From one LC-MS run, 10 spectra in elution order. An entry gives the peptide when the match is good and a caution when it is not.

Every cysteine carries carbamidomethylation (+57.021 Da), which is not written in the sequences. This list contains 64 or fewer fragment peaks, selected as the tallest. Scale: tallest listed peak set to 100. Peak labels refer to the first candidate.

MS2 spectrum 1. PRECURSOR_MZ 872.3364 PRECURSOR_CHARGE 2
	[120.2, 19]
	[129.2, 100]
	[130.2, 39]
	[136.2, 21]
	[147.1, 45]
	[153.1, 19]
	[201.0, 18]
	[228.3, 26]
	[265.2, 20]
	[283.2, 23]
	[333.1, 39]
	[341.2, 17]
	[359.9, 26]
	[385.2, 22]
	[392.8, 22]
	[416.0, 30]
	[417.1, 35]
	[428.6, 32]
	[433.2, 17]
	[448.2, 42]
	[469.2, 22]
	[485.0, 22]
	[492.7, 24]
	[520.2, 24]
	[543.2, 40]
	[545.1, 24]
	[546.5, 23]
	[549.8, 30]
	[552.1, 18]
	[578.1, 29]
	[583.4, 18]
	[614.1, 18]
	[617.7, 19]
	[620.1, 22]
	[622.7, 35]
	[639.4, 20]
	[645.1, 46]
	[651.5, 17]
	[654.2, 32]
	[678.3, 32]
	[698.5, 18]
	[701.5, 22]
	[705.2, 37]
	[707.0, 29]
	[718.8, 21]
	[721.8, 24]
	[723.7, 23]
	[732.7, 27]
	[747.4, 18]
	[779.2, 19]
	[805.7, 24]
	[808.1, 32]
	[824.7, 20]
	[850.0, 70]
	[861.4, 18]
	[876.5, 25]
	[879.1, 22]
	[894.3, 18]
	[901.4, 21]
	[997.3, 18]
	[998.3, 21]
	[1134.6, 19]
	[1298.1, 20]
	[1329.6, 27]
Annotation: 129.2 -> y1-18, 850.0 -> y8, 147.1 -> y1, 448.2 -> y4, 333.1 -> y3, 678.3 -> y6, 416.0 -> b4, 545.1 -> y5-18, 283.2 -> b3-18, 485.0 -> b5-18, 120.2 -> imm F, 997.3 -> y9, 747.4 -> b7, 894.3 -> b8
Peptide call: N(+0.98)GKDSDEFGDDDDGEK, probability 95%
Elemental formula: C68H98N18O36 | From protein: Ribosomal RNA-processing protein 12 (RRP12, Q12754) | Order taken from the database: N1-D4, S5-E7, G9-D10, G14-E15

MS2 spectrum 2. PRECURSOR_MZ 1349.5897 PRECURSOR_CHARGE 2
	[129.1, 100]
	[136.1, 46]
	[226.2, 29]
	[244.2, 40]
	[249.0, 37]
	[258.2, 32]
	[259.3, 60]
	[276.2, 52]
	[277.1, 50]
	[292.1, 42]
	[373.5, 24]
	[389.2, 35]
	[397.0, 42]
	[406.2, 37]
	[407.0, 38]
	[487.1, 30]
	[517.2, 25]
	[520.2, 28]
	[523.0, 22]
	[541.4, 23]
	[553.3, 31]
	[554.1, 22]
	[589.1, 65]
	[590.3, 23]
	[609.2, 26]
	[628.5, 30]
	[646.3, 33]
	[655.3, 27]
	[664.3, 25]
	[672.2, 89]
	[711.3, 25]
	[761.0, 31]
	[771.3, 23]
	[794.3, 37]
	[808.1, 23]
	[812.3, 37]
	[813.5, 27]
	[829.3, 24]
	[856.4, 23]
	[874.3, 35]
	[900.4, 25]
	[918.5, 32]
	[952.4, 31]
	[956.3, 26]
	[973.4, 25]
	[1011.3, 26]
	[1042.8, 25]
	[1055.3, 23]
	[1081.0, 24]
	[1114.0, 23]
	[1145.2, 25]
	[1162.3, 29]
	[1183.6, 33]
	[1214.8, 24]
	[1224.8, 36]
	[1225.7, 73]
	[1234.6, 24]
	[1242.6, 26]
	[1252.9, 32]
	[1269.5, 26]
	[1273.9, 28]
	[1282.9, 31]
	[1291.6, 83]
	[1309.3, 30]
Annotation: 129.1 -> y1-18, 276.2 -> y2, 136.1 -> imm Y, 406.2 -> b3, 794.3 -> b6-18, 249.0 -> a2, 812.3 -> b6, 1183.6 -> b9, 918.5 -> y8-98, 1162.3 -> y20-98^2 or b20-98^2, 520.2 -> y4, 1242.6 -> y11-98 or a10, 771.3 -> y6-17, 1055.3 -> b8
Peptide call: EFEYKDQDQSSPKVEVTS(+79.97)EDEK as its M+1 isotope, probability 70% or EFEYKDQDQSSPKVEVT(+79.97)SEDEK as its M+1 isotope, probability 20%
From protein: 3-isopropylmalate dehydratase (LEU1, P07264)

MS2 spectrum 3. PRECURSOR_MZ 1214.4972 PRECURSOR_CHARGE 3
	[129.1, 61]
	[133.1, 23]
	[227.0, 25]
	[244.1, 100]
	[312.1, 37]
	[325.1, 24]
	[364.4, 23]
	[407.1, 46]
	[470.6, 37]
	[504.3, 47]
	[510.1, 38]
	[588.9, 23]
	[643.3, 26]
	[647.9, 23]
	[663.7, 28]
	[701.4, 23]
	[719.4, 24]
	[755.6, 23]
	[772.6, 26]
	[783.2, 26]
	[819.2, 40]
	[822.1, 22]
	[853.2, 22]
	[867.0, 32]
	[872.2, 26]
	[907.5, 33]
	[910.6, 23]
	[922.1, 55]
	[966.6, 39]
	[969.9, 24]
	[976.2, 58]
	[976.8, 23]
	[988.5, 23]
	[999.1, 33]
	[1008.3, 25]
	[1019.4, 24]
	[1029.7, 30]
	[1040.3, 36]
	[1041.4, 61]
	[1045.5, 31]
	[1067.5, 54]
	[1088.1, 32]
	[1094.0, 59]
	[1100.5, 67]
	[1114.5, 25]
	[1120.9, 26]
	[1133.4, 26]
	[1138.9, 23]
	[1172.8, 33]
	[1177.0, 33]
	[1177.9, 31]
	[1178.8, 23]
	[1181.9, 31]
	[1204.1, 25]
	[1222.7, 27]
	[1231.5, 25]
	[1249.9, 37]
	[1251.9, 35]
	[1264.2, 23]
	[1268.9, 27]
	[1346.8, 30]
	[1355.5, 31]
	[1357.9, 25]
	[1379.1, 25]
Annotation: 244.1 -> b2, 1041.4 -> y10, 129.1 -> y1-18, 976.2 -> y18-98^2, 504.3 -> y4, 407.1 -> b3, 1251.9 -> b21-98^2, 1181.9 -> precursor-98^3, 1045.5 -> b8, 1133.4 -> y29^3, 1231.5 -> b10, 1357.9 -> b23^2, 227.0 -> b2-17, 910.6 -> b15^2, 755.6 -> y6
Peptide call: DQYEQDHEDATMENLS(+79.97)LNDRDGGGDNHEEVK as its M+1 isotope, probability 70% or DQYEQDHEDAT(+79.97)MENLSLNDRDGGGDNHEEVK as its M+1 isotope, probability 20%
From protein: Hsp90 co-chaperone Cdc37 (CDC37, P06101)

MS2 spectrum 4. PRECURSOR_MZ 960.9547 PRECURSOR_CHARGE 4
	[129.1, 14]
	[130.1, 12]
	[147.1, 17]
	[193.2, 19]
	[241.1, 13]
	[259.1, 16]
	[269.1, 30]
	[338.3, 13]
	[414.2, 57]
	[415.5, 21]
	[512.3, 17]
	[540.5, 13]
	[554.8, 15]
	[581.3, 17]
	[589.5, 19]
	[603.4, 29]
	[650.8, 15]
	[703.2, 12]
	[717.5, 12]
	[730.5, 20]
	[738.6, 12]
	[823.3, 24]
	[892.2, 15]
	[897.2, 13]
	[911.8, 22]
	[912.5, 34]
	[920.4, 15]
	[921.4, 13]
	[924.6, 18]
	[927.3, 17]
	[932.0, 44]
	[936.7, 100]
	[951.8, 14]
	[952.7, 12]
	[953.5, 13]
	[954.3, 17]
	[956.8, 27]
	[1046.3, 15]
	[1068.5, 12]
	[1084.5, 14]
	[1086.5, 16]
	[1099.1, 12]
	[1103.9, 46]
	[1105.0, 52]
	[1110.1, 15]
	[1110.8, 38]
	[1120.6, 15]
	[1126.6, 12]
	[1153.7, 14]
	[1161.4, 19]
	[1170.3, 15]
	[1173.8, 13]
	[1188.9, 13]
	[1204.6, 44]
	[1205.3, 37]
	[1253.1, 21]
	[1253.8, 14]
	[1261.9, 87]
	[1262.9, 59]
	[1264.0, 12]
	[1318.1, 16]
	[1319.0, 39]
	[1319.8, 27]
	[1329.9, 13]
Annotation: 1261.9 -> y22^2, 414.2 -> b4-98, 1103.9 -> y19^2, 1204.6 -> y21^2, 1110.8 -> b20^2, 603.4 -> b11^2, 823.3 -> y6 or b8-17, 954.3 -> b9, 581.3 -> a5, 512.3 -> b4, 1318.1 -> y23^2, 1046.3 -> b19^2, 1253.8 -> b24-98^2, 338.3 -> y2, 953.5 -> y16^2, 1068.5 -> b10, 717.5 -> b13^2
Peptide call: SRST(+79.97)PSSGNNHIDSLSVDRENGVNATQINEELYR as its M+1 isotope, probability 45% or SRS(+79.97)TPSSGNNHIDSLSVDRENGVNATQINEELYR as its M+1 isotope, probability 25% or S(+79.97)RSTPSSGNNHIDSLSVDRENGVNATQINEELYR as its M+1 isotope, probability 15%
From protein: Myosin-2 (MYO2, P19524)

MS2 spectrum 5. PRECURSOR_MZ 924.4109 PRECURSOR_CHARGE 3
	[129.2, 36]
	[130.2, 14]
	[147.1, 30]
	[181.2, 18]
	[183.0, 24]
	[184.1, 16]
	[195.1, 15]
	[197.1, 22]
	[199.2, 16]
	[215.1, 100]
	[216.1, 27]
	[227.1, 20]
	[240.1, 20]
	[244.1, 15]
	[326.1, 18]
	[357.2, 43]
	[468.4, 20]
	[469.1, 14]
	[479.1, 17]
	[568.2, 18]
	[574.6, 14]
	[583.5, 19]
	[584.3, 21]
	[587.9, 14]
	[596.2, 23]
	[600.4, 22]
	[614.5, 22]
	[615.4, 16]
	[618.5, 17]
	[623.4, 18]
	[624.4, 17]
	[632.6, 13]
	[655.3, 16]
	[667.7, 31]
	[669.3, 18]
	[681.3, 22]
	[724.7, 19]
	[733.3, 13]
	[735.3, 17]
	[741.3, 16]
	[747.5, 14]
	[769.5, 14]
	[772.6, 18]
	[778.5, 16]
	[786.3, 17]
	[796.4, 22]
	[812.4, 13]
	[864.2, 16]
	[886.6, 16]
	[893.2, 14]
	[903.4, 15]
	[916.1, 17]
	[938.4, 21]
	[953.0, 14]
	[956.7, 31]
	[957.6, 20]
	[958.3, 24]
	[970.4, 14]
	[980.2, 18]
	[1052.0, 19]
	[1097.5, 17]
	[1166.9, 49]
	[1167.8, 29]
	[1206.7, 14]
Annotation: 215.1 -> a2, 1166.9 -> y10, 357.2 -> y3, 129.2 -> y1-18, 956.7 -> y8, 667.7 -> y11^2, 147.1 -> y1, 1167.8 -> y10 iso1, 614.5 -> y5, 957.6 -> y8 iso1, 468.4 -> y4-18, 618.5 -> y11-98^2, 479.1 -> y8^2, 769.5 -> b6, 632.6 -> b5
Peptide call: ELPEYHT(+79.97)EENDS(+79.97)PIDVQKEPIK as its M+1 isotope, probability 75% or ELPEY(+79.97)HTEENDS(+79.97)PIDVQKEPIK as its M+1 isotope, probability 20%
From protein: Chromatin modification-related protein EAF7 (EAF7, P53911)

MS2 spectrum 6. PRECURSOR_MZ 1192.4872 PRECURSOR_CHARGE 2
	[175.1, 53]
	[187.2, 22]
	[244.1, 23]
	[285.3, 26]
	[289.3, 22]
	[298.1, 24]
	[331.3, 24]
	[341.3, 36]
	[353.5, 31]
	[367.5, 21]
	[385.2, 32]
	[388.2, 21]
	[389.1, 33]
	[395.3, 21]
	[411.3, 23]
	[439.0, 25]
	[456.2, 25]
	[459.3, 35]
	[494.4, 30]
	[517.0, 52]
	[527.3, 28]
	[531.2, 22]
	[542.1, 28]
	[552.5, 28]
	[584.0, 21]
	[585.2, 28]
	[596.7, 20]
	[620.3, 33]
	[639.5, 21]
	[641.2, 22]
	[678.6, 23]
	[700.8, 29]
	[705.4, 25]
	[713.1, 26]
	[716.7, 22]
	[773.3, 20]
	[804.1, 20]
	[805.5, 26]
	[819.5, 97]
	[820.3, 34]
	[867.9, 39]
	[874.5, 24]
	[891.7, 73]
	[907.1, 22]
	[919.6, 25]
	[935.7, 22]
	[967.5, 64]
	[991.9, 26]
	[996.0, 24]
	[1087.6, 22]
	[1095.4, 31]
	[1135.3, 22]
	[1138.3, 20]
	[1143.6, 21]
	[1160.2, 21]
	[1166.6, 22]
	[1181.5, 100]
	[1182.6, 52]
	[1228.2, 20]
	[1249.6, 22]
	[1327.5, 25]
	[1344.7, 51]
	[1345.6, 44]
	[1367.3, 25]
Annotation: 1181.5 -> y10, 819.5 -> y7, 891.7 -> y15^2, 175.1 -> y1, 1182.6 -> y10 iso1, 1344.7 -> y11, 1345.6 -> y11 iso1, 459.3 -> y4, 820.3 -> y7 iso1, 527.3 -> b8-18, 456.2 -> b7-18, 1327.5 -> y11-17, 289.3 -> y2, 388.2 -> y3, 773.3 -> b11
Peptide call: GAGGGSSAGNGS(+79.97)VYSCDSLCAVNR as its M+1 isotope, probability 65% or GAGGGSS(+79.97)AGNGSVYSCDSLCAVNR as its M+1 isotope, probability 15% or GAGGGS(+79.97)SAGNGSVYSCDSLCAVNR as its M+1 isotope, probability 10%
From protein: Putative Xaa-Pro aminopeptidase FRA1 (FRA1, Q07825)

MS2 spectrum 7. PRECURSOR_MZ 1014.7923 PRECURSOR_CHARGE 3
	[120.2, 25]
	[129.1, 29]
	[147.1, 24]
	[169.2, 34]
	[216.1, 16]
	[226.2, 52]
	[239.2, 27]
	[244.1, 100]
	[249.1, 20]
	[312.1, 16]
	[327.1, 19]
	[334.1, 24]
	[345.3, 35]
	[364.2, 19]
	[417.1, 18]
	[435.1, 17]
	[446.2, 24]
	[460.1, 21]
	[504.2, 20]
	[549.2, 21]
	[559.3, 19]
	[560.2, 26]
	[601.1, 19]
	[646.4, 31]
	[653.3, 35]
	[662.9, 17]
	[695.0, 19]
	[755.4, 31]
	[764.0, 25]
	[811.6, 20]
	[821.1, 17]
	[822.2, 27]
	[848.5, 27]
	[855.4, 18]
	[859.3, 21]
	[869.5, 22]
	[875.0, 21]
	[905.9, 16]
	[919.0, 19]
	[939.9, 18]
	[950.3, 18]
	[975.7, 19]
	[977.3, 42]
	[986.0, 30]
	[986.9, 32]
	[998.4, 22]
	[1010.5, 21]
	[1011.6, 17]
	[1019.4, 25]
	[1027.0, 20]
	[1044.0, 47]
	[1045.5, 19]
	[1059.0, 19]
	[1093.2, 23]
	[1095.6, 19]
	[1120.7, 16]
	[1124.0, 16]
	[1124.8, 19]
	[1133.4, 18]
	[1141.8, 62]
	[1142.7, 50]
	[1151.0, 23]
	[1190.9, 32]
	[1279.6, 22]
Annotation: 244.1 -> y2, 1141.8 -> y20^2 or y21-98^2, 226.2 -> y2-18, 345.3 -> y3, 1190.9 -> y21^2, 755.4 -> y7, 986.0 -> y18-98^2, 129.1 -> y1-18, 120.2 -> imm F, 334.1 -> b3, 147.1 -> y1, 446.2 -> y4, 549.2 -> b5, 859.3 -> b8, 811.6 -> b15-98^2, 559.3 -> y5, 1095.6 -> b20-98^2, 327.1 -> y3-18, 417.1 -> b4-18, 435.1 -> b4
Peptide call: ADFTNNPVN(+0.98)GYNES(+79.97)DHGRMSPVLTTPK, probability 65% or ADFTNNPVNGYNESDHGRMS(+79.97)PVLTTPK as its M+1 isotope, probability 20%
From protein: DBF2 kinase activator protein MOB1 (MOB1, P40484)

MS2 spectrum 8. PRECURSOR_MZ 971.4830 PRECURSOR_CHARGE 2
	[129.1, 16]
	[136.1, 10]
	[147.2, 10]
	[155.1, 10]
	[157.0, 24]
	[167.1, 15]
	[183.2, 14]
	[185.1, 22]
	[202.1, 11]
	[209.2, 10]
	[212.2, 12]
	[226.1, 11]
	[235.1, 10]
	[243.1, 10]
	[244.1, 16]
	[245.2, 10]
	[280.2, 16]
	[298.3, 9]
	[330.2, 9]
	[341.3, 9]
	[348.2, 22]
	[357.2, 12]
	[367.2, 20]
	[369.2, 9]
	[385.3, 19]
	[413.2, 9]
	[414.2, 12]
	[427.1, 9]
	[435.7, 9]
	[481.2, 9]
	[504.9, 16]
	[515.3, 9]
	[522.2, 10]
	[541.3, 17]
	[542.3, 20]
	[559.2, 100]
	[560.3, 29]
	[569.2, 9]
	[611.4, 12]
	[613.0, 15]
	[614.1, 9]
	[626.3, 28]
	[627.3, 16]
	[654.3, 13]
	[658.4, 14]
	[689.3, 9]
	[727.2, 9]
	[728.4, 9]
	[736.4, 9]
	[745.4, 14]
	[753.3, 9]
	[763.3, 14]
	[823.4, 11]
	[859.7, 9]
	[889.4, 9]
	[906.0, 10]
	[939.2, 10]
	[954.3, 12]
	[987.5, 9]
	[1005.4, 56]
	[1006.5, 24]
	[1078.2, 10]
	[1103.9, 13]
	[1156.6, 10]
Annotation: 559.2 -> y5, 1005.4 -> y9, 560.3 -> y5 iso1, 1006.5 -> y9 iso1, 157.0 -> a2, 348.2 -> y3, 185.1 -> b2, 541.3 -> a6, 129.1 -> y1-18, 244.1 -> y2-17, 167.1 -> b2-18, 745.4 -> y7, 658.4 -> y6, 823.4 -> b8, 136.1 -> imm Y, 243.1 -> y2-18, 147.2 -> y1, 330.2 -> y3-18, 987.5 -> y9-18, 341.3 -> a4, 569.2 -> b6, 369.2 -> b4, 736.4 -> b7
Peptide call: AIPSLSS(+79.97)SIPYSVPNSNK as its M+1 isotope, probability 50% or AIPSLSSS(+79.97)IPYSVPNSNK as its M+1 isotope, probability 25% or AIPSLS(+79.97)SSIPYSVPNSNK as its M+1 isotope, probability 20%
From protein: Nitrogen permease reactivator protein (NPR1, P22211)

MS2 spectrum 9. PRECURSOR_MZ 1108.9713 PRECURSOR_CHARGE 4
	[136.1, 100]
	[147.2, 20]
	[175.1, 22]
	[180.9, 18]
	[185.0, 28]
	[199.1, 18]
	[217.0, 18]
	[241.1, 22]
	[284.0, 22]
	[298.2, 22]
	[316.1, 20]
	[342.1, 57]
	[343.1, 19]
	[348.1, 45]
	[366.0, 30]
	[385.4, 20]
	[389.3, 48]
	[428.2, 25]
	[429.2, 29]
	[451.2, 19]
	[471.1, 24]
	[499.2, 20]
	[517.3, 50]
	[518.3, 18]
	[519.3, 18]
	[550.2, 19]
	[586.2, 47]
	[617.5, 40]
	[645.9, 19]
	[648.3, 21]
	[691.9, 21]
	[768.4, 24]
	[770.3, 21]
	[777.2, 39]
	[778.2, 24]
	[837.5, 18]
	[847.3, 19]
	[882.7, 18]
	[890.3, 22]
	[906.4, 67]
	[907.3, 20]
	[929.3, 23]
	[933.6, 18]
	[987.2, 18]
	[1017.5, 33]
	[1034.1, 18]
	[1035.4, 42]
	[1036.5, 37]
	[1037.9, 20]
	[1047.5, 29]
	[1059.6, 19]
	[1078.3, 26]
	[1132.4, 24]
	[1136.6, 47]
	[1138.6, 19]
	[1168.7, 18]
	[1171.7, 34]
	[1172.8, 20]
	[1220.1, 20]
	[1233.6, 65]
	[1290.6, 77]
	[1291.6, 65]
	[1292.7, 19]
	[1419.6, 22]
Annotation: 136.1 -> imm Y, 1290.6 -> y11, 906.4 -> y7, 1233.6 -> y10, 1291.6 -> y11 iso1, 517.3 -> y4, 389.3 -> y3, 1136.6 -> y9, 348.1 -> b3-18, 1035.4 -> y8, 617.5 -> y10^2, 777.2 -> y6, 1017.5 -> y25^3 or y8-18, 366.0 -> b3, 185.0 -> b2-18, 778.2 -> y6 iso1, 1419.6 -> y12, 175.1 -> y1, 648.3 -> y5, 770.3 -> b14^2, 907.3 -> y7 iso1, 499.2 -> y4-18, 645.9 -> y11^2, 1168.7 -> y20^2, 518.3 -> y4 iso1
Peptide call: DSYVSDDVANSTERYNLS(+79.97)PSPEDEDFEGPTEEEMQTLR as its M+1 isotope, probability 30% or DSYVSDDVANSTERYNLSPS(+79.97)PEDEDFEGPTEEEMQTLR as its M+1 isotope, probability 25% or DS(+79.97)YVSDDVANSTERYNLSPSPEDEDFEGPTEEEMQTLR as its M+1 isotope, probability 15% or DSYVS(+79.97)DDVANSTERYNLSPSPEDEDFEGPTEEEMQTLR as its M+1 isotope, probability 10%

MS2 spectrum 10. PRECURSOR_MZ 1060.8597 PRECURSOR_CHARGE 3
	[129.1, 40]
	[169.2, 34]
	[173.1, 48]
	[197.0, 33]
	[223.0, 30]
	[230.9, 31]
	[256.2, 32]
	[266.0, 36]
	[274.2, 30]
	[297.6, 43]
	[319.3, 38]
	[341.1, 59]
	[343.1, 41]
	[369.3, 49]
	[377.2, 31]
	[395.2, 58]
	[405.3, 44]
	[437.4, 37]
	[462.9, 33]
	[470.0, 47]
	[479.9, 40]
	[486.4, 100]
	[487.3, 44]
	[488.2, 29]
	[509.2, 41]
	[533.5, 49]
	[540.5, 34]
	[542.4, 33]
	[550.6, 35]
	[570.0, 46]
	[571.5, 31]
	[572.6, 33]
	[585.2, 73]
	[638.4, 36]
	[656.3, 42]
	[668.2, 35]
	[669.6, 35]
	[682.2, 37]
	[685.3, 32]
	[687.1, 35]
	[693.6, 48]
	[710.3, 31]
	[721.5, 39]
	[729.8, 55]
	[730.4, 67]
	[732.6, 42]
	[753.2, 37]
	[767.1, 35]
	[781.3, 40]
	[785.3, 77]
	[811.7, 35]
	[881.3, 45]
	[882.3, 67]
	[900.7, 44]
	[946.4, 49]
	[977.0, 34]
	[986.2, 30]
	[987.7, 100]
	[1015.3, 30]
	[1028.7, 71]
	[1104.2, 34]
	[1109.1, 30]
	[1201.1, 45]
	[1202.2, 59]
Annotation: 486.4 -> y4, 785.3 -> y7, 585.2 -> y5, 173.1 -> b2, 487.3 -> y4 iso1, 900.7 -> y8, 274.2 -> b3
Peptide call: TATISAES(+79.97)PPPLQYNAPPSYNDTVVPLTR as its M+1 isotope, probability 50% or TATIS(+79.97)AESPPPLQYNAPPSYNDTVVPLTR as its M+1 isotope, probability 25% or TATISAESPPPLQYNAPPS(+79.97)YNDTVVPLTR as its M+1 isotope, probability 5%

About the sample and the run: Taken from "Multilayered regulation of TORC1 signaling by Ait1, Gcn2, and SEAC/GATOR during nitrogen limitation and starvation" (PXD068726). Species: Saccharomyces cerevisiae. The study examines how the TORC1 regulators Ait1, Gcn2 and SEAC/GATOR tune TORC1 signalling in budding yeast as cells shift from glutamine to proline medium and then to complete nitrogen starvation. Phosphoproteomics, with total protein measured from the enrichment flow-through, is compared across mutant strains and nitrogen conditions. The protease here was trypsin. Analysis was carried out on Orbitrap Fusion Lumos. MS2 resolution: low (0.5 m/z tolerance).